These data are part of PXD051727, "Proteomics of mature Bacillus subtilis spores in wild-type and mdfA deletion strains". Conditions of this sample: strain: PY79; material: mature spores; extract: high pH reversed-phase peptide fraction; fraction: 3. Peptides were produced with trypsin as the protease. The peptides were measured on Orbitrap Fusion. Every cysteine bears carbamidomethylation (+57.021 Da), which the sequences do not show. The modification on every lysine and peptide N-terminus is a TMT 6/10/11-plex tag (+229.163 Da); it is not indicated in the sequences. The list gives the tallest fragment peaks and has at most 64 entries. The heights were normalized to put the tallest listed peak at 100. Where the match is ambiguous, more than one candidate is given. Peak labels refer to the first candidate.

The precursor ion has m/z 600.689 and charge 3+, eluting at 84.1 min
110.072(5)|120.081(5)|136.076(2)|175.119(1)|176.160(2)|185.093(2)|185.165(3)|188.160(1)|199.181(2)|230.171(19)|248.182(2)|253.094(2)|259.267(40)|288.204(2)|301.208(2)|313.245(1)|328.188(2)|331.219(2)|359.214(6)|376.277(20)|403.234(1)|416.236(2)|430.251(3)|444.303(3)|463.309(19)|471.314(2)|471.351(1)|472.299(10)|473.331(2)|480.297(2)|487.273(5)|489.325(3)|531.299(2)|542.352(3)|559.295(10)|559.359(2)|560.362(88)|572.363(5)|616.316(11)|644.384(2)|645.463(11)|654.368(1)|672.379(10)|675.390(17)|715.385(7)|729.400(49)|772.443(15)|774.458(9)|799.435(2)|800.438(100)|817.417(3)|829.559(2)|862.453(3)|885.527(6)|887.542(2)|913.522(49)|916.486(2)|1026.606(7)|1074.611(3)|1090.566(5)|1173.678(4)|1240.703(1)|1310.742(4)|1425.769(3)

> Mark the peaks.
185.093  internal PS
230.171  whole tag
301.208  b1
328.188  internal IVD
376.277  y1
430.251  b2
463.309  y2
531.299  a3
542.352  y3-H2O
559.295  b3
560.362  y3
644.384  a4
654.368  b4-H2O
672.379  b4
675.390  y4
729.400  b5
772.443  a6
774.458  y5
800.438  b6
885.527  a7
887.542  y6
913.522  b7
1026.606  b8
1240.703  b10

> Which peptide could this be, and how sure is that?
AEELGAIIVDPSK
Match probability: 0.99